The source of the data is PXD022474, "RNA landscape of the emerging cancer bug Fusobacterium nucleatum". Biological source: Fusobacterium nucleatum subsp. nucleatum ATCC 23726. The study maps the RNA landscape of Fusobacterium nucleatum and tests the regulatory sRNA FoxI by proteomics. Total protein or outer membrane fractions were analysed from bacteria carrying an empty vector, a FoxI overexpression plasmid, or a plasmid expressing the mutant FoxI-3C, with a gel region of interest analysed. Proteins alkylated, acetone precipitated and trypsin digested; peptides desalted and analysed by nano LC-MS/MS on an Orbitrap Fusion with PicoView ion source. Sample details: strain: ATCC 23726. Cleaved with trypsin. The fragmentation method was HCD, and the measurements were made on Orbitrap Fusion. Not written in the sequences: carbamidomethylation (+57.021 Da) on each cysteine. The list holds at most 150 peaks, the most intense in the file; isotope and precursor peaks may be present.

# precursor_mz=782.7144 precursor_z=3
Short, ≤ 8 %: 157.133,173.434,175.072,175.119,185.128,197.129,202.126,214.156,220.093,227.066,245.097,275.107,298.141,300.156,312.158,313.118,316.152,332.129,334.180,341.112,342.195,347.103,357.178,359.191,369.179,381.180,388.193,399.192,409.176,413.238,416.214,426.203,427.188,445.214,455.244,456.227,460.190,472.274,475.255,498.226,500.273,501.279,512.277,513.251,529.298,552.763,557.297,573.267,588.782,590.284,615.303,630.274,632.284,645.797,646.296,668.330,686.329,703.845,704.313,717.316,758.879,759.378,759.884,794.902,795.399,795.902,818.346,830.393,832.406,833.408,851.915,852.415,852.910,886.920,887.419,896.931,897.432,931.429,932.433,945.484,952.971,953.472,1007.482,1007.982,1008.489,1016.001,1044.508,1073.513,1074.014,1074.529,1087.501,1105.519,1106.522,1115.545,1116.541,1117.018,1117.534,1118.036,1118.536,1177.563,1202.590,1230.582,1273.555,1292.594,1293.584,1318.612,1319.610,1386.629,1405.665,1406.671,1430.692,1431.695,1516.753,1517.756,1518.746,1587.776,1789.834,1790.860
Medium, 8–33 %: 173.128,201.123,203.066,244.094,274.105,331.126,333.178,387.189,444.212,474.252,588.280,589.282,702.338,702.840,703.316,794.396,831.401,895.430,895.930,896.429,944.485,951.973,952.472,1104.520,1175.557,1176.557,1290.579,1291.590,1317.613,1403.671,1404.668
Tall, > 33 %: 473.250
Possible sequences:
#1 ISDQISDAILDACLKDDPNSR (very strong)
PTMs: only the fixed ones; Chemical formula: C96H160N28O38S; Calculated monoisotopic mass: 2345.1169 Da; Explained intensity: 81%; From protein: S-adenosylmethionine synthase (metK, Q8RGE5); Position in protein: 20-40; Taxon: Fusobacterium nucleatum; Observed mass: 2345.121 Da; Order not shown by the fragments: K15-D16, P18-S20
Ion assignments: y4 (473.250); y16^2+ (895.430); y5 (588.280); y16^2+ isotope (895.930); y11 (1290.579); y4 isotope (474.252); internal SDQ (331.126); b4 (444.212); internal SDA (274.105); y12 (1403.671); internal DQ (244.094); y10 (1175.557); internal ISDA (387.189); y11 isotope (1291.590); y12 isotope (1404.668); b2 (201.123); y16^2+ 2nd isotope (896.429); y7 (831.401); y12^2+ (702.338); y9 (1104.520); y8 (944.485); y10 isotope (1176.557); a2 (173.128); y14^2+ (794.396); y12^2+ isotope (702.840); internal SD (203.066); y5 isotope (589.282); y17^2+ (951.973); y17^2+ isotope (952.472); y12 2nd isotope (1405.665); b3 (316.152); y14^2+ isotope (794.902); y9 isotope (1105.519); y13^2+ (758.879); y16^2+ 3rd isotope (896.931); y11 2nd isotope (1292.594); y7 isotope (832.406); y15^2+ (851.915); y14^2+ 2nd isotope (795.399); y11^2+ (645.797); y13^2+ isotope (759.378); b4-17 (427.188); y15^2+ isotope (852.415); a4 (416.214); y17^2+ 2nd isotope (952.971); y11^2+ isotope (646.296); b3-18 (298.141); b4 isotope (445.214); y13 (1516.753); y8 isotope (945.484); y10 2nd isotope (1177.563); internal DAI (300.156); y4-17 (456.227); a5 (529.298); y18-17^2+ isotope (1007.982); y13^2+ 2nd isotope (759.884); y18-17^2+ (1007.482); y4 2nd isotope (475.255); b4-18 (426.203); y1 (175.119); internal SDQ isotope (332.129); y9 2nd isotope (1106.522); y12 3rd isotope (1406.671); y13 isotope (1517.756); y17^2+ 3rd isotope (953.472); internal DQI (357.178); internal ISDA isotope (388.193); b5 (557.297); internal LDAC (460.190); y9^2+ (552.763); y15^2+ 2nd isotope (852.910); b8 (830.393); y4-18 (455.244); y19^2+ isotope (1074.014); internal SDA isotope (275.107); y11-17 (1273.555); y16 (1789.834); y20^2+ (1117.018); y18-17^2+ 2nd isotope (1008.489); y7 2nd isotope (833.408); internal AI-28 (157.133); y14^2+ 3rd isotope (795.902); y16-17^2+ isotope (887.419); y9-17 (1087.501); b2 isotope (202.126); y16-17^2+ (886.920); internal AI (185.128); y12-17 (1386.629); y19^2+ (1073.513); y14 (1587.776); internal DQ isotope (245.097); internal DAC (347.103); y5 2nd isotope (590.284); internal SDQ-18 (313.118); internal SD-28 (175.072); y18^2+ (1016.001)